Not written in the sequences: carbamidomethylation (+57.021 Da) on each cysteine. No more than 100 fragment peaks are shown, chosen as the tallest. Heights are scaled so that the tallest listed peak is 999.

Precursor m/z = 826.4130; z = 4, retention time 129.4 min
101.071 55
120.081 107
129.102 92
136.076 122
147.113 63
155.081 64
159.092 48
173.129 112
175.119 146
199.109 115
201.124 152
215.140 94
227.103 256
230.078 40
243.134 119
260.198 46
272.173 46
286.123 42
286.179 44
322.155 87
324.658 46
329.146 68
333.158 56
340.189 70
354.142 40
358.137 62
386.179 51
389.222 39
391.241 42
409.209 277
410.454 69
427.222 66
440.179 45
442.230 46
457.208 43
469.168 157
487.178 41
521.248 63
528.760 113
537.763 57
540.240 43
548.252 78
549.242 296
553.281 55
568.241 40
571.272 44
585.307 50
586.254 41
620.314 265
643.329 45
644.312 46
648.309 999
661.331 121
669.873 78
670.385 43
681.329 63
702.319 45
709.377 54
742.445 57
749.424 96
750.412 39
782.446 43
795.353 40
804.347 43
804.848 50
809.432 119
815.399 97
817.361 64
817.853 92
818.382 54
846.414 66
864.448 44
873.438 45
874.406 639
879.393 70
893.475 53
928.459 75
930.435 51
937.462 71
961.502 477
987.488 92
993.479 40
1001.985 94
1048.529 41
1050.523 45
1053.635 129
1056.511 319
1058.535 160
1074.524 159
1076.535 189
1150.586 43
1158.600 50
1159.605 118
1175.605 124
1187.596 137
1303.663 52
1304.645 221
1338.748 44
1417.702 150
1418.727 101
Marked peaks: 147.113 = y1 +K | 260.198 = y2 +L | 391.241 = y3 +M | 749.424 = y6 +TKE | 864.448 = y7 +D | 961.502 = y8 +P | 1076.535 = y9 +D | 1175.605 = y10 +V | 1304.645 = y11 +E | 1417.702 = y12 +I | 709.377 = y12++ | 873.438 = y15++ +NDV | 937.462 = y16++ +Q | 1001.985 = y17++ +E | 1058.535 = y18++ +L | 1158.600 = y20++ +SL | 386.179 = b3 +RDN | 549.242 = b4 +Y | 648.309 = b5 +V | 324.658 = b5++ | 874.406 = b7 +PE | 987.488 = b8 +I | 1074.524 = b9 +S | 537.763 = b9++ | 1187.596 = b10 +L | 928.459 = b24+++ | 129.102 = y1-H2O | 644.312 = y11-NH3++ | 993.479 = y17-NH3++ | 1056.511 = b9-H2O | 528.760 = b9-H2O++ | 585.307 = b10-H2O++ | 521.248 = a4 | 620.314 = a5 | 846.414 = a7 | 1159.605 = a10 | 173.129 = internal IS-CO | 199.109 = internal PE-CO | 201.124 = internal IS | 215.140 = internal EI-CO | 227.103 = internal PE | 230.078 = internal DN | 243.134 = internal EI | 329.146 = internal NDV | 340.189 = internal PEI | 358.137 = internal QND | 427.222 = internal PEIS | 442.230 = internal NDVI | 457.208 = internal QNDV | 487.178 = internal EQND | 571.272 = internal PDTKE | 101.071 = Q immonium | 136.076 = Y immonium
Best candidate: RDNYVPEISLLEQNDVIEVDPDTKEMLK
Probability: 0.99
Modified residues: none | Elemental formula: C143H232N36O51S | Share of listed intensity explained: 69% | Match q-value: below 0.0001 | Observed mass: 3301.623 Da

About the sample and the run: In terms of species, the sample is from Dreissena rostriformis bugensis. Experimental condition: material: digestive gland. Enzymatic digestion was performed using trypsin. Source instrument: Q Exactive HF-X.